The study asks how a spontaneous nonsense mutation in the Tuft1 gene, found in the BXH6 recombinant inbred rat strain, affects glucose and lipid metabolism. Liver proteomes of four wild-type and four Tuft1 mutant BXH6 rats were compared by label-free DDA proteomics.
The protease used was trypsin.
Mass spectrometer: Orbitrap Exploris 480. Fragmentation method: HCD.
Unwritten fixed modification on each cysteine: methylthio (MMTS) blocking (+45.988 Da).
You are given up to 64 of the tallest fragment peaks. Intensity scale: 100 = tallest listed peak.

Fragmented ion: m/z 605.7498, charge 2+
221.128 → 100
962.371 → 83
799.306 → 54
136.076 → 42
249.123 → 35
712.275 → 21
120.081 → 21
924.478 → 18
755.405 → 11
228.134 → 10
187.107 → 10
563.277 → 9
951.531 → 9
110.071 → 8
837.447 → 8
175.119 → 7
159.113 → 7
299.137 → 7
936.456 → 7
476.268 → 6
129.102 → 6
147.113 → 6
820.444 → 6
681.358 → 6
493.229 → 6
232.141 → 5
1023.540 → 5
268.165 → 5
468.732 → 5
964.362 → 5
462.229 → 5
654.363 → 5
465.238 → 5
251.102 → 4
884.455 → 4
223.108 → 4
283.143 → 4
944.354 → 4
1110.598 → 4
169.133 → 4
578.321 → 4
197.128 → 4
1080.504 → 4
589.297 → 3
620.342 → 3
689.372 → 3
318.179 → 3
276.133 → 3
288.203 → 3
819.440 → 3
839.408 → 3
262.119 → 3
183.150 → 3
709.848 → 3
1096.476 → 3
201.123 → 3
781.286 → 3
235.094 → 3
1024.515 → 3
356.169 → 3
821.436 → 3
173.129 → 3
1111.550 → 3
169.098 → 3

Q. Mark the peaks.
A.
- 221.128: a(2)
- 962.371: y(8)
- 799.306: y(7)
- 136.076: Y immonium
- 249.123: b(2)
- 712.275: y(6)
- 120.081: F immonium
- 563.277: y(5)
- 175.119: y(1)
- 232.141: y(2)
- 462.229: y(4)
- 251.102: internal YS
- 223.108: internal YS-CO
- 944.354: y(8)-H2O

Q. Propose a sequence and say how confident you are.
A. TFYSCTTEGR
Certainty: 99%

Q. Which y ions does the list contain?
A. y1, y2, y4, y5, y6, y7 and y8.

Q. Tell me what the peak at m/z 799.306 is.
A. The ion at m/z 799.306 is y(7), corresponding to the last 7 residues (SCTTEGR), charge 1+.

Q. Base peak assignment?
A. That peak, m/z 221.128, is a(2): the first 2 residues (TF), charge 1+, minus CO.